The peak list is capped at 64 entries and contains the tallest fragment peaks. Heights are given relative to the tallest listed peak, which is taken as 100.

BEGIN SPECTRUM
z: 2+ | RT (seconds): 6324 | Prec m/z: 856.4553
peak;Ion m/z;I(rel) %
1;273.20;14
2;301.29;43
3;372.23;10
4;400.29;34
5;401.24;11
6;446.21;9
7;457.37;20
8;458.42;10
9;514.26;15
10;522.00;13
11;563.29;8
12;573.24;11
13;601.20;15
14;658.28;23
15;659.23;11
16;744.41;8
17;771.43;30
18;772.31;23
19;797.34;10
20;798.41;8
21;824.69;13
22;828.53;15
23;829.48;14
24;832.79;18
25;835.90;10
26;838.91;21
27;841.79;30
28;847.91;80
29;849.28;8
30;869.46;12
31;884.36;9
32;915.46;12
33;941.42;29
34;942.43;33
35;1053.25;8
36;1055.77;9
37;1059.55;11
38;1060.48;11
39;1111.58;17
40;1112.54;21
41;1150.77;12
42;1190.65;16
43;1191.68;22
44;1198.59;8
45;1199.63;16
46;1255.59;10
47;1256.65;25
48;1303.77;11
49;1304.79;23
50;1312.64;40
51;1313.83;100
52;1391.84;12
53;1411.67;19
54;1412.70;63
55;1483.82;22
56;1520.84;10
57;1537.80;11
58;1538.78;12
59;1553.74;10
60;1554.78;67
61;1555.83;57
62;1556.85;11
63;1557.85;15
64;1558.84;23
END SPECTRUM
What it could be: {"[+229.1629]-AVGGSGLGSSGMLSFR": "99%"}
Error: +2.0 ppm
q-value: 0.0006
Taxon: Paratrimastix pyriformis
Residues the ladder does not order: S10-G11, S14-F15
Peaks accounted for:
a1 273.20
b1 301.29
a2 372.23
b2 400.29
b2 M+1 401.24
b3 457.37
b4 514.26
b6 658.28
b6 M+1 659.23
b7 771.43
y7 797.34
b8 828.53
p-H2O^2 847.91
y8 884.36
b9 915.46
y9 941.42
b11 1059.55
y11 1111.58
b12 1190.65
y12 1198.59
y13 1255.59
b13 1303.77
y14 1312.64
y15 1411.67
b15 1537.80
b15 M+1 1538.78

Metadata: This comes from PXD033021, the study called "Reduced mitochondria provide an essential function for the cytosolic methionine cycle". The analysed material came from Paratrimastix pyriformis. The sample: material: cells; tmt channels: differential centrifugation subcellular fractions (LOPIT). Cleavage enzyme: trypsin. Fragmentation by CID; spectra measured on Orbitrap Fusion. MS2 resolution: low (0.5 m/z tolerance).